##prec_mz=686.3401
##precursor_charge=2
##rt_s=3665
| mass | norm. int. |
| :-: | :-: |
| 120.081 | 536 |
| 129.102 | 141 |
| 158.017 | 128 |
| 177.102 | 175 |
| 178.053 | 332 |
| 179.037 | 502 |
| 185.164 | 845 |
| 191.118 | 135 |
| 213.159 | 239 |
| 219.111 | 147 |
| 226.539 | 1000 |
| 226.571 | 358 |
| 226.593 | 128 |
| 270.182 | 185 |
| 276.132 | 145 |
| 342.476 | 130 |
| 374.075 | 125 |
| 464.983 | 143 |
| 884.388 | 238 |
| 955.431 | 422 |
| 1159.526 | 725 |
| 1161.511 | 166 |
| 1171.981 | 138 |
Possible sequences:
- IVGFAC[Carbamidomethyl]YDATVR (90%)
Modified residues: carbamidomethylation on C6
Chemical formula: C61H94N16O18S
Calculated monoisotopic mass: 1370.6653 Da
Bonds covered: 4 of 11
Precursor neutral mass: 1370.666 Da
Order not shown by the fragments: I1-V2, C6-R12
Interpreted peaks: 120.08 Imm-F, 185.16 a2, 191.12 internal FA-CO, 213.16 b2, 219.11 internal FA, 270.18 b3, 884.39 y7, 955.43 y8, 1159.53 y10

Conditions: Conditions of this sample: organism: Fervidobacterium sp; strain: DSM 21710; genome: CP126500. Proteins were proteolysed with trypsin. Instrument = Orbitrap Exploris 480.